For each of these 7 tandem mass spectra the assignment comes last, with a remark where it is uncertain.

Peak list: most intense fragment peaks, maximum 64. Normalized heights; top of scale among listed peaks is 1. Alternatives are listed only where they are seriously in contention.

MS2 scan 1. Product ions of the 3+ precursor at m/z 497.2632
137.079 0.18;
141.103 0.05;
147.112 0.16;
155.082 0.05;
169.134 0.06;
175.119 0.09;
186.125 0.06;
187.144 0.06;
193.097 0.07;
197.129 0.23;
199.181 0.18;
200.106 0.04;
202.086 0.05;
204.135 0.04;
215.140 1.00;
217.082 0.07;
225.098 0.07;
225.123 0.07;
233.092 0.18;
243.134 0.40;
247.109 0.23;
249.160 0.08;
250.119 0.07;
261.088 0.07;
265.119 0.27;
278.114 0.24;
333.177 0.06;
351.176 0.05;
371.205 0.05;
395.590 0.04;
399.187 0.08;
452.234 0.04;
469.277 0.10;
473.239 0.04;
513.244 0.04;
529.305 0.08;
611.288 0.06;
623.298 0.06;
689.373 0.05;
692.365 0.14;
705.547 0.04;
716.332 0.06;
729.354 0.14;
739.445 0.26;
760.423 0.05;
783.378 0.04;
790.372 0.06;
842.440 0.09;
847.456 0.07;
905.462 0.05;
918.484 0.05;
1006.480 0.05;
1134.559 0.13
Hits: {"LEITDASAEDLK[Carbamidomethyl]K": "very low, 30%", "LEITDASAED[Carbamidomethyl]LKK": "very low, 20%", "LEITDASAE[Carbamidomethyl]DLKK": "very low, 20%"}
Fragment annotation under the best match: y1 (147.112); y5 (689.373); y6 (760.423); y7 (847.456); y8 (918.484); y10 (1134.559); b2 (243.134); b2-H2O (225.123); b8-H2O (783.378); a2 (215.140)

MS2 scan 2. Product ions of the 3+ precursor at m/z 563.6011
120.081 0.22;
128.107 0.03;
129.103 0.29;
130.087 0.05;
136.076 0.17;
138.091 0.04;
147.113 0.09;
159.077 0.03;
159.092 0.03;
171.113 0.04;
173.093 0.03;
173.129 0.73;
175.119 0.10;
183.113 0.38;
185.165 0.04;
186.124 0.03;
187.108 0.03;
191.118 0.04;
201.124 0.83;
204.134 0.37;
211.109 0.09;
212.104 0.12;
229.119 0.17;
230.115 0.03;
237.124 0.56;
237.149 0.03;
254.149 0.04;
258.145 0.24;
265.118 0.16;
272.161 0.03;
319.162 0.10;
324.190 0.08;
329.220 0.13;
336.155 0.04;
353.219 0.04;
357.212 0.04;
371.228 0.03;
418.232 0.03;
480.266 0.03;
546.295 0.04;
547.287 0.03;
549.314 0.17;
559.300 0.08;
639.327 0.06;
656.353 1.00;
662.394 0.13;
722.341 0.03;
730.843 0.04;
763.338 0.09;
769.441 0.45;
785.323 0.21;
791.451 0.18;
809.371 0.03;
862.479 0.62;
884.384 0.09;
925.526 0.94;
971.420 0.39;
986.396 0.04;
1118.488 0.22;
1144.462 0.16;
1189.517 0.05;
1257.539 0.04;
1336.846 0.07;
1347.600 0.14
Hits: unidentified

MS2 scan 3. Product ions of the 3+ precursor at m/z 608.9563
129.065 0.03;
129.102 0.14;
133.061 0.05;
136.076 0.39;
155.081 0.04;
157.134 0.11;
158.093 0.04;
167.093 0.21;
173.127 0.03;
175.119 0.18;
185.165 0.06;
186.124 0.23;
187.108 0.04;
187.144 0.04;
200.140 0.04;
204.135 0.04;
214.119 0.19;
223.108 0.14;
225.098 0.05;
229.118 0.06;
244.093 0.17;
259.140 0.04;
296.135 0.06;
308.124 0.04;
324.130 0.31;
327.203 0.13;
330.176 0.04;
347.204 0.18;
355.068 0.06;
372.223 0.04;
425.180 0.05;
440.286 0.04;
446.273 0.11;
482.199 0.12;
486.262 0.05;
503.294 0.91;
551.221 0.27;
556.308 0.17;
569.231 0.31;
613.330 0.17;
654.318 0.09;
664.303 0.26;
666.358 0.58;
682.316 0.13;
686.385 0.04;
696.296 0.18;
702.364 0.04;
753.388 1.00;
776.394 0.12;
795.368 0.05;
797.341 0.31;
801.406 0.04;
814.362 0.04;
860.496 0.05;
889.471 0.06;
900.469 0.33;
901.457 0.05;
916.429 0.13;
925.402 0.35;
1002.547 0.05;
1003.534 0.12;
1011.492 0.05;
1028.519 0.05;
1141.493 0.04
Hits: {"[Carbamidomethyl]-HETGSIDQFSYGVATR": "low, 45%", "H[Carbamidomethyl]ETGSIDQFSYGVATR": "very low, 20%", "HE[Carbamidomethyl]TGSIDQFSYGVATR": "very low, 5%"}
Fragment annotation under the best match: y1 (175.119); y3 (347.204); y4 (446.273); y5 (503.294); y6 (666.358); y7 (753.388); y9 (1028.519); b2 (324.130); b3 (425.180); b4 (482.199); b5 (569.231); b6 (682.316); b7 (797.341); b8 (925.402); y1-NH3 (158.093); y2-NH3 (259.140); y3-NH3 (330.176); y5-NH3 (486.262); y9-NH3 (1011.492); b5-H2O (551.221); b6-H2O (664.303); b10-H2O (1141.493); a1 (167.093); a2 (296.135); a6 (654.318); ID internal (229.118); DQ internal (244.093); SYG internal (308.124); imm. Y (136.076)

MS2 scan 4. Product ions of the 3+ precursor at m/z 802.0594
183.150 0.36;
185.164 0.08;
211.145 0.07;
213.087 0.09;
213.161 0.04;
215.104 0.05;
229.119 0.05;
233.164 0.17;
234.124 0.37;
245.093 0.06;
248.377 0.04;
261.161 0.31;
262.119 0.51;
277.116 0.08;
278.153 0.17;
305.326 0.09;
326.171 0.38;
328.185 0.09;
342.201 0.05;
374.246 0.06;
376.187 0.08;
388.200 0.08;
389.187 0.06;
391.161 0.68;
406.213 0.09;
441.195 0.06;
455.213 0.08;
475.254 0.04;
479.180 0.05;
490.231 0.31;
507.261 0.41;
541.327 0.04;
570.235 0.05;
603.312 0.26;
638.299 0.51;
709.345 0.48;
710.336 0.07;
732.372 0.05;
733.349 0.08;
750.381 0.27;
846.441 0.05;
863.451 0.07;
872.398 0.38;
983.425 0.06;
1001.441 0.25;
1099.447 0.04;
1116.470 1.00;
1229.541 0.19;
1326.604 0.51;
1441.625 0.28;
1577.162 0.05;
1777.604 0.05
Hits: {"NFEVLFLVDPIDEYAMTQMK as its M+1 isotope": "very high, 99%"}
Fragment annotation: y2 (278.153); y3 (406.213); y4 (507.261); y5 (638.299); y6 (709.345); y7 (872.398); y8 (1001.441); y9 (1116.470); y10 (1229.541); y11 (1326.604); y12 (1441.625); b2 (262.119); b3 (391.161); b4 (490.231); b5 (603.312); b6 (750.381); y3-H2O (388.200); y3-NH3 (389.187); y8-H2O (983.425); y9-NH3 (1099.447); b2-NH3 (245.093); b6-H2O (732.372); b6-NH3 (733.349); b7-NH3 (846.441); a2 (234.124); PI-CO internal (183.150); VL-CO internal (185.164); PI internal (211.145); DP internal (213.087); VL internal (213.161); VD internal (215.104); EV internal (229.119); LF-CO internal (233.164); LF internal (261.161); FE internal (277.116); DPI internal (326.171); LVD internal (328.185); EVL internal (342.201); LFL internal (374.246); FEV internal (376.187); DPID internal (441.195); PIDE internal (455.213); FLVD internal (475.254); DEYA internal (479.180)

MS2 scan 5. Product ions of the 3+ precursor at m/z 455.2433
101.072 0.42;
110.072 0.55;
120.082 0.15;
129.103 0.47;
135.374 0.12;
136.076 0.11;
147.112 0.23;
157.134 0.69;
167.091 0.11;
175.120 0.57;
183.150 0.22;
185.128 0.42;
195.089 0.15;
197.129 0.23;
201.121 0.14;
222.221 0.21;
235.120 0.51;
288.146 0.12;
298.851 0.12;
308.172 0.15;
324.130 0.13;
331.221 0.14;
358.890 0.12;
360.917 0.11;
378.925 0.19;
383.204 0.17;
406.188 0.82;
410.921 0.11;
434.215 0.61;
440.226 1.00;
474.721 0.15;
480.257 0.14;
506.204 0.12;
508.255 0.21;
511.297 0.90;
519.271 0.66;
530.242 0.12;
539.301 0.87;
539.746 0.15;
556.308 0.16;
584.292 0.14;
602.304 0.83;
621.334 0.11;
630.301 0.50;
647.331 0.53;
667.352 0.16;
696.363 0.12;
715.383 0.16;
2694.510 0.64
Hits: {"HPAAGPALQLAC[Carbamidomethyl]R as its M+2 isotope": "very high, 99%"}
Fragment annotation: y1 (175.120); y3 (406.188); y4 (519.271); y5 (647.331); b2 (235.120); b5 (434.215); b7 (602.304); b8 (715.383); y5-NH3 (630.301); b3-H2O (288.146); b7-H2O (584.292); imm. Q (101.072); imm. H (110.072)

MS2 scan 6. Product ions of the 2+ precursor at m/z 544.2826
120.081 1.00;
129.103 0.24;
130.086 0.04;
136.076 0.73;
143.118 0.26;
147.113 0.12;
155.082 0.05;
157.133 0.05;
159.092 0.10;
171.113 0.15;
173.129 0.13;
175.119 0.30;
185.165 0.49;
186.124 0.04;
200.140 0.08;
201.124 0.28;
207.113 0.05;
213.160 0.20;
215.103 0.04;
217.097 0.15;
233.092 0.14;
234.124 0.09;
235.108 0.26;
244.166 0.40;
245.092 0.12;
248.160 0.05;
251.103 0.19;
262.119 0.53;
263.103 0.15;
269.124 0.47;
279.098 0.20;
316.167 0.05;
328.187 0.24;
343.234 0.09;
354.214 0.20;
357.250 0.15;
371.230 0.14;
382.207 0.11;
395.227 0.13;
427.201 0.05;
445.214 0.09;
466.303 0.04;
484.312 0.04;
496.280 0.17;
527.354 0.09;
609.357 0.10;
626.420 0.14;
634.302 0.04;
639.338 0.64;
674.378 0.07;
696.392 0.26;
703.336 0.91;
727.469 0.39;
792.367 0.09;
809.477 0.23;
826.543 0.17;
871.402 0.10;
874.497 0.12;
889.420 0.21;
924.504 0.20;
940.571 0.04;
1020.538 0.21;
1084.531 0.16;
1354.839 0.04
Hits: {"YDLSITFTK": "high, 90%"}
Error: -8.3 ppm | From protein: DUF1682 domain-containing protein (BJF96_g9128, A0A2J8EDF4)
Fragment annotation: y1 (147.113); y2 (248.160); y3 (395.227); y4 (496.280); y5 (609.357); y6 (696.392); y7 (809.477); y8 (924.504); b2 (279.098); y1-H2O (129.103); y1-NH3 (130.086); a2 (251.103); imm. F (120.081); imm. Y (136.076)

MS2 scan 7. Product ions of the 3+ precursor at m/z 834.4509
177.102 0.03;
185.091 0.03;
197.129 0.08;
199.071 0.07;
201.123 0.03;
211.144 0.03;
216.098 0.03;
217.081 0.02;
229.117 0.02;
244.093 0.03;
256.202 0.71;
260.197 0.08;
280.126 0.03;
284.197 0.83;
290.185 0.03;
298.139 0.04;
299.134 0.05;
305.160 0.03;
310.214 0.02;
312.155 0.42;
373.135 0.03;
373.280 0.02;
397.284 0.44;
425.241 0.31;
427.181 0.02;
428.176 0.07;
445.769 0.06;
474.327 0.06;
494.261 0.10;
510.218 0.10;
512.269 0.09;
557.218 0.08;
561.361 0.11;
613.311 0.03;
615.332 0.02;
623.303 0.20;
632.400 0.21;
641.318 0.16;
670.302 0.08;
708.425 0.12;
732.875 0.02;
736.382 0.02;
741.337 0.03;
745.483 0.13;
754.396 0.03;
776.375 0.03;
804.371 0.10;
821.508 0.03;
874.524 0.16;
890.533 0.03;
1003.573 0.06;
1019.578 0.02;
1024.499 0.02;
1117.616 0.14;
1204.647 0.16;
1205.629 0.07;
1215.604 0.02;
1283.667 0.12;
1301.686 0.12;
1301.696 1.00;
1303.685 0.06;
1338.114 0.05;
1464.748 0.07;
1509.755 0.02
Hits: {"[Carbamidomethyl]-ILIPVDLSEYPSNEEIASTLLK": "moderate, 70%"}
Fragment annotation: y2 (260.197); y3 (373.280); y4 (474.327); y5 (561.361); y6 (632.400); y7 (745.483); y8 (874.524); y9 (1003.573); y10 (1117.616); y11 (1204.647); y12 (1301.696); y13 (1464.748); y13++ (732.875); b2 (284.197); b3 (397.284); b6 (708.425); b7 (821.508); y12-H2O (1283.667); b8-H2O (890.533); b9-H2O (1019.578); a2 (256.202); PS internal (185.091); PV internal (197.129); SE-H2O internal (199.071); LS internal (201.123); IP internal (211.144); NE-CO internal (216.098); SE internal (217.081); DL internal (229.117); NE internal (244.093); PSN internal (299.134); IPV internal (310.214); PVD internal (312.155); NEE internal (373.135); IPVD internal (425.241); PSNE internal (428.176); PVDLS internal (512.269); PSNEE internal (557.218); PVDLSE internal (641.318); PSNEEI internal (670.302)

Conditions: The sample is from Verticillium dahliae JR2. Proteins were digested with trypsin. Instrument of acquisition: Q Exactive HF. Where isotope peaks gave a fragment's charge, it was converted to its singly charged m/z.